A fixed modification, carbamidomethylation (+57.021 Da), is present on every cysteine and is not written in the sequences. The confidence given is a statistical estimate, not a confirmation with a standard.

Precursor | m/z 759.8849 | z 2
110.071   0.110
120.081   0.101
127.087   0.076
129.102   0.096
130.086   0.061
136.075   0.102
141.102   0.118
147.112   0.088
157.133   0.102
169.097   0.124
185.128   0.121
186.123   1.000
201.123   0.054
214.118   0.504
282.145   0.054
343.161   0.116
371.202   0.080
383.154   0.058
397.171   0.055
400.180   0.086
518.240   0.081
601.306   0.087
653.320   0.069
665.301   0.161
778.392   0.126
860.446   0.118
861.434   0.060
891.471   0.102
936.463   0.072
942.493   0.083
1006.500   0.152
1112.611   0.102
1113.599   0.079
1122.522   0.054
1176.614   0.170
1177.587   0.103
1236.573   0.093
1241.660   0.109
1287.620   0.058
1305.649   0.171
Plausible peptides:
1) NVEGLDLLFM[+15.9949]SHK: 99%
Mods: oxidation on M10 | From protein: Chromodomain-helicase-DNA-binding protein 7 (CHD7, Q9P2D1) | Position in protein: 2518-2530 | Measured neutral mass: 1517.755 Da | Order not fixed by the main ion series: N1-V2, S11-H12
Fragment annotation:
- immonium H, 110.071
- immonium F, 120.081
- y1-H2O, 129.102
- y1-NH3, 130.086
- y1, 147.112
- a2, 186.123
- b2, 214.118
- b3, 343.161
- y3, 371.202
- b4-NH3, 383.154
- b4, 400.180
- y4, 518.240
- y5-CH4SO, 601.306
- y11^2+, 653.320
- y5, 665.301
- y6, 778.392
- y7, 891.471
- y8, 1006.500
- y10-CH4SO, 1112.611
- y10, 1176.614
- y11-H2O, 1287.620
- y11, 1305.649

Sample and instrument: The material is from Homo sapiens. Digestion protease: trypsin. Fragmentation was done with HCD.